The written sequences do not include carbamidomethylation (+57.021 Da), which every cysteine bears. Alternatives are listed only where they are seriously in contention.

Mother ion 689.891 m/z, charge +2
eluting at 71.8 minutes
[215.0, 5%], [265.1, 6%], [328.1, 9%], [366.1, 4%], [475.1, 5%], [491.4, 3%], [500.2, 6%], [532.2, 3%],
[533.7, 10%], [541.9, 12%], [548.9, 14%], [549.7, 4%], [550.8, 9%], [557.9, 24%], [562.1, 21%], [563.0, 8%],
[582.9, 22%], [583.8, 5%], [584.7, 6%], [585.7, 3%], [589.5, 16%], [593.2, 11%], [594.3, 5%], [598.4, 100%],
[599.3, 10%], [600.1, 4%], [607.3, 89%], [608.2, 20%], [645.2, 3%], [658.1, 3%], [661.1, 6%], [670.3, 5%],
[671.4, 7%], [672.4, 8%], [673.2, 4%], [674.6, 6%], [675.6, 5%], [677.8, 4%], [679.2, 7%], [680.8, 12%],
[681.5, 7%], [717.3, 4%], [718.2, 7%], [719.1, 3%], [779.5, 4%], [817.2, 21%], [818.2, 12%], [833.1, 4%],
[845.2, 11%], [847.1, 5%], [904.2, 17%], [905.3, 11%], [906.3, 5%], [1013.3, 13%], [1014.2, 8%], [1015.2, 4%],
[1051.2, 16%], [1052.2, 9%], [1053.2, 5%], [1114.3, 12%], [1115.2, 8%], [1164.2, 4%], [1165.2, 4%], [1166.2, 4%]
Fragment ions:
215.0 → b2
265.1 → y2
328.1 → b3
366.1 → y3
475.1 → b4
532.2 → b5
562.1 → y5
563.0 → y5 isotope
582.9 → y10^2
598.4 → b11-H2O^2
607.3 → b11^2
661.1 → b6
680.8 → precursor-H2O^2
718.2 → y6
719.1 → y6 isotope
817.2 → b7
818.2 → b7 isotope
847.1 → y7
904.2 → y8
905.3 → y8 isotope
1013.3 → b9
1014.2 → b9 isotope
1051.2 → y9
1052.2 → y9 isotope
1114.3 → b10
1115.2 → b10 isotope
1164.2 → y10
Leading candidate: TLLFGERPVTVF (high, 99%)
Modified residues: none | Bonds covered: 9 of 11 | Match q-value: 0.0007 | Precursor neutral mass: 1377.767 Da | Residues whose order the peaks leave open: T1-L2, P8-V9

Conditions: The peptides result from digestion with trypsin. The data were collected using CID fragmentation. The fragment scans are low resolution (about ±0.5 m/z).